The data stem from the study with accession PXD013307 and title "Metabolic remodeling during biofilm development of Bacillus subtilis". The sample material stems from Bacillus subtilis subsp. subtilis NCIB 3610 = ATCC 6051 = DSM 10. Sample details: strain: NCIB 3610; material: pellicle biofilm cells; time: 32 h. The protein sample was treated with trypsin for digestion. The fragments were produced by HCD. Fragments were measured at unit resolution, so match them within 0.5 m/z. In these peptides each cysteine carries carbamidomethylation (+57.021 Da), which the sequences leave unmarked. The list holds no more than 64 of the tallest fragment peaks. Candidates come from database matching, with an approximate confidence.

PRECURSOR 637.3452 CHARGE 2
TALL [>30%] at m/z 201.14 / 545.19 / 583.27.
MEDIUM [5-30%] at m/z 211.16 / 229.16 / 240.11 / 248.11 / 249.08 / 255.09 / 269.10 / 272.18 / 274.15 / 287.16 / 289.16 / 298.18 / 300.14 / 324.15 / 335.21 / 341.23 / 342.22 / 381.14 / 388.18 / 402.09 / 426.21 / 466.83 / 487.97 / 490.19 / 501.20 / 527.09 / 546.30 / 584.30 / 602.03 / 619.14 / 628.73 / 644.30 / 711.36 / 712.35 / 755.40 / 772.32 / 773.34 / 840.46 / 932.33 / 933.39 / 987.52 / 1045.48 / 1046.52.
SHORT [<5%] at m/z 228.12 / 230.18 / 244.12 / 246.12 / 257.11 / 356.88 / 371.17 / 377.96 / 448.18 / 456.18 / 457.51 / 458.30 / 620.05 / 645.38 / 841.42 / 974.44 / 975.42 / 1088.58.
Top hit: EVLCQVPISTK, probability 99%
PTMs: only the fixed ones
Calculated mass: 1272.6748 Da
Error: +0.8 ppm
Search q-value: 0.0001
Source protein: Malonate-semialdehyde dehydrogenase (iolA, P42412)
Residues whose order the peaks leave open: E1-V2, T10-K11
Peak annotations: 201.14 a2+ | 211.16 b2-H2O+ | 229.16 b2+ | 248.11 y2+ | 324.15 b3-H2O+ | 335.21 y3+ | 448.18 y4+ | 466.83 y8++ | 545.19 y5+ | 546.30 y5+ iso1 | 644.30 y6+ | 645.38 y6+ iso1 | 711.36 b6-H2O+ | 755.40 y7-NH3+ | 772.32 y7+ | 773.34 y7+ iso1 | 932.33 y8+ | 933.39 y8+ iso1 | 1045.48 y9+ | 1046.52 y9+ iso1